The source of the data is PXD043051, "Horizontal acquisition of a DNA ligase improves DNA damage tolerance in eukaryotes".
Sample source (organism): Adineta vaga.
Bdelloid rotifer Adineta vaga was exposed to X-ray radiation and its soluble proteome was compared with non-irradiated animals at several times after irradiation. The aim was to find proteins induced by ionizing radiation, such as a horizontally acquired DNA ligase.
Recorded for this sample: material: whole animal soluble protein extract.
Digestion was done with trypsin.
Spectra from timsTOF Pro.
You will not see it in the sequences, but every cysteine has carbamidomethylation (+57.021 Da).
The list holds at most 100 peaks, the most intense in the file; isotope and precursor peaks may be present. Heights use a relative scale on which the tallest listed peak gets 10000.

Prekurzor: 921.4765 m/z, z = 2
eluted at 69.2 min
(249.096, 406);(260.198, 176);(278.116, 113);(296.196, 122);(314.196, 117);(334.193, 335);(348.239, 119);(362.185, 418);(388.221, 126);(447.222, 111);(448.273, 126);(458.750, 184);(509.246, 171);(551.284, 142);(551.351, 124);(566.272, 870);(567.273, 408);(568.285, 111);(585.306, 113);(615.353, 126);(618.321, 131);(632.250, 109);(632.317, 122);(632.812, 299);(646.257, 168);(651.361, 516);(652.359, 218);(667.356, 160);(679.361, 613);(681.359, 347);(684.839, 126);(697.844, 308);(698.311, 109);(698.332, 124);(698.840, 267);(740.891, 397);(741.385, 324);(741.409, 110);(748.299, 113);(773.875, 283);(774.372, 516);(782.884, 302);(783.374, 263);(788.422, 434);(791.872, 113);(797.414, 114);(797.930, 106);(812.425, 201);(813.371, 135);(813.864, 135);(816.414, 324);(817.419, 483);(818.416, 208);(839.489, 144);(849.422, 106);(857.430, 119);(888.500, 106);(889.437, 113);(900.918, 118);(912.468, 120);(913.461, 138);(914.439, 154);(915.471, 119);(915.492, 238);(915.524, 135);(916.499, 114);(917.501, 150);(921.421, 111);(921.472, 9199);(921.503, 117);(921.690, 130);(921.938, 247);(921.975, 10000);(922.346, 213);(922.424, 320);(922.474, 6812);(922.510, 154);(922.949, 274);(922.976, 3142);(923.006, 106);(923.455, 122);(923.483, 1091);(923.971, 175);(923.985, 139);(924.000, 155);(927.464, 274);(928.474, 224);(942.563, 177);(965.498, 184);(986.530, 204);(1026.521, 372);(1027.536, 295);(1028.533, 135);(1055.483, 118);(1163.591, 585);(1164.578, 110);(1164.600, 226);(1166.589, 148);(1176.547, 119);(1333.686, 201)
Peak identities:
  921.47 precursor++
  566.27 b5
  679.36 b6
  1163.59 y10
  651.36 a6
  788.42 y14-H2O++
  362.19 b3
  567.27 b5 13C
  249.10 b2
  740.89 y13++
  1026.52 y9
  334.19 a3
  816.41 b7
  697.84 b12++
  782.88 b14-H2O++
  927.46 y8
  783.37 b14-NH3++
  915.49 b8
  1164.60 y10 13C
  928.47 y8 13C
  652.36 a6 13C
  986.53 b9
  1333.69 y12
  260.20 y2
  509.25 b4
  667.36 y12++
  448.27 y4
  632.32 b11++
  912.47 precursor-H2O++
  857.43 y15-NH3++
  797.41 y14++
  916.50 b8 13C
  278.12 internal-NY
  791.87 b14++
Proposed peptide: [Gln->pyro-Glu]-QHIFGLHVANYMTSLK
Reliability: confident
Matched intensity: 37%
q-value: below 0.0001
Measured neutral mass: 1840.938 Da